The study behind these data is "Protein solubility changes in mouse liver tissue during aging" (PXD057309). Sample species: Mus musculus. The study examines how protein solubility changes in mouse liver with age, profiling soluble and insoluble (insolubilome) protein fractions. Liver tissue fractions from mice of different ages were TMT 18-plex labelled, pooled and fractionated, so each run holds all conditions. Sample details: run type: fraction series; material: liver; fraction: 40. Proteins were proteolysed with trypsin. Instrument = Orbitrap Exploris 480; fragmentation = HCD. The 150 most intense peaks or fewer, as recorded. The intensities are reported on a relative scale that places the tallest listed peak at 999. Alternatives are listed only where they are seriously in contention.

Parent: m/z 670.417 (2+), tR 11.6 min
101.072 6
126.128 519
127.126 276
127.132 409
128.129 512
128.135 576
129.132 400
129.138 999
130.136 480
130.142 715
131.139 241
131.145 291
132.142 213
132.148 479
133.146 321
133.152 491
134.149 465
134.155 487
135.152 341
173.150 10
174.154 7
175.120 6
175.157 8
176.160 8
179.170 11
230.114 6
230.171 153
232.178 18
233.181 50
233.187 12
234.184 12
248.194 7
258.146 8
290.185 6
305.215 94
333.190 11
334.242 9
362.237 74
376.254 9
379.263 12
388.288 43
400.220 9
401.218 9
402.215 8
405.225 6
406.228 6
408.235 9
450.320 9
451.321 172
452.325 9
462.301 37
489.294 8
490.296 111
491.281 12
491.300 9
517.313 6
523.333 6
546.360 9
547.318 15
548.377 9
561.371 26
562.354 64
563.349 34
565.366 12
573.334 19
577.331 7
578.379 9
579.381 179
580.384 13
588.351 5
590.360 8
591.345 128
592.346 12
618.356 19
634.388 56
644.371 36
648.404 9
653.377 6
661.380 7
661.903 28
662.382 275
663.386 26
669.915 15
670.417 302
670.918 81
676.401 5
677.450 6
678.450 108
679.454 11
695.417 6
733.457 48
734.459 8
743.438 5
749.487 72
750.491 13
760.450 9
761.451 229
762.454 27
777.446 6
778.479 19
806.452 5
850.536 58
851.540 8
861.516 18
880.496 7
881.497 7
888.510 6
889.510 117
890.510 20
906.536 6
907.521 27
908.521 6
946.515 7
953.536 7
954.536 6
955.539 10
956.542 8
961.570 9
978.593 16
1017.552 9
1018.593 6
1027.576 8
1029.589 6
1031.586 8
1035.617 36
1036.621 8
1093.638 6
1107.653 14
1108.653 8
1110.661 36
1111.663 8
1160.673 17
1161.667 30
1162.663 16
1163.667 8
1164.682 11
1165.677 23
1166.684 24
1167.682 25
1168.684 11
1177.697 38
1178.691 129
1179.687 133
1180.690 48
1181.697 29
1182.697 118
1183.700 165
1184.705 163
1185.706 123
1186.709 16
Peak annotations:
y1 451.321
y2 579.381
y3 678.450
y4 749.487
y5 850.536
y6 978.593
b1 362.237
b2 490.296
b3 591.345
b4 662.382
b5 761.451
b6 889.510
y2-H2O 561.371
y2-NH3 562.354
y6-NH3 961.570
b3-H2O 573.334
b4-H2O 644.371
b5-H2O 743.438
a1 334.242
a2 462.301
a3 563.349
a4 634.388
a5 733.457
a6 861.516
precursor-NH3++ 661.903
precursor++ 670.417
int QT 230.114
int QTAV 400.220
Q immonium 101.072
whole tag 305.215
reporter ion 126.128
reporter ion 127.126
reporter ion 127.132
reporter ion 128.129
reporter ion 128.135
reporter ion 129.132
reporter ion 129.138
reporter ion 130.136
reporter ion 130.142
reporter ion 131.139
reporter ion 131.145
reporter ion 132.142
reporter ion 132.148
reporter ion 133.146
reporter ion 133.152
reporter ion 134.149
reporter ion 134.155
reporter ion 135.152
y1 13C 452.325
b2 13C 491.300
y2 13C 580.384
b3 13C 592.346
b4 13C 663.386
precursor++ 13C 670.918
y3 13C 679.454
a5 13C 734.459
y4 13C 750.491
b5 13C 762.454
y5 13C 851.540
b6 13C 890.510
Best match: (+304.21)-GQTAVQK(+304.21)
Match probability: 99%
Next best: none close
PTMs: a TMTpro tag on the N-terminus and a TMTpro tag on K7
Elemental formula: C46[13C]14H104N12[15N]4O17
Monoisotopic mass: 1338.8116 Da
Explained intensity: 84%
From protein: Carbonyl reductase [NADPH] 1 (Cbr1, P48758)
Protein's organism: Mus musculus
Precursor neutral mass: 1338.819 Da